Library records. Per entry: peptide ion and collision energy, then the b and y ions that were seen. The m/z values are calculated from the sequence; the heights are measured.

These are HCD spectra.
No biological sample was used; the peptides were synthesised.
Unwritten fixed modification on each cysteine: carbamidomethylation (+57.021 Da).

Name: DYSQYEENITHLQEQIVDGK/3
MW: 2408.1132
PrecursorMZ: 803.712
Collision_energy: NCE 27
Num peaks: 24
147.113 3 y1
204.134 17 y2
279.098 46 b2
319.161 13 y3
366.130 12 b3
418.230 8 y4
494.188 7 b4
531.314 4 y5
583.812 4 y10(2+)
634.336 11 y11(2+)
657.251 7 b5
659.372 4 y6
690.878 5 y12(2+)
747.899 14 y13(2+)
788.415 5 y7
812.420 25 y14(2+)
876.942 60 y15(2+)
916.473 5 y8
958.473 100 y16(2+)
1022.503 16 y17(2+)
1029.557 6 y9
1066.019 58 y18(2+)
1166.616 7 y10
1267.664 9 y11

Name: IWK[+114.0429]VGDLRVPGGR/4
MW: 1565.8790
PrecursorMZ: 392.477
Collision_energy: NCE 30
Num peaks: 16
175.119 2 y1
193.611 1 y4(2+)
243.145 3 y5(2+)
271.658 1 b3(2+)
289.162 2 y3
300.171 5 b2
321.192 2 b4(2+)
377.738 100 y7(2+)
386.215 9 y4
423.246 1 y11(3+)
435.251 7 y8(2+)
463.758 46 b7(2+)
485.283 8 y5
513.296 50 y10(2+)
542.309 2 b3
634.365 7 y11(2+)

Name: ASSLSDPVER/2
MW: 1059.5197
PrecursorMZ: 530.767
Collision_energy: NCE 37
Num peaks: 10
159.076 6 b2
175.119 10 y1
246.108 3 b3
304.162 2 y2
403.230 1 y3
500.283 100 y4
615.310 7 y5
702.342 25 y6
815.426 5 y7
902.458 6 y8

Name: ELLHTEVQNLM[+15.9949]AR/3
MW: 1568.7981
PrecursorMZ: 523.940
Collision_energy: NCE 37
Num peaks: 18
175.119 48 y1
243.134 11 b2
246.156 57 y2
253.641 11 y4(2+)
393.191 87 y3
475.751 4 b8(2+)
493.277 24 b4
506.276 63 y4
594.325 22 b5
620.318 100 y5
723.367 59 b6
748.377 30 y6
822.436 41 b7
847.445 6 y7
950.494 7 b8
976.488 4 y8
1064.537 9 b9
1077.536 6 y9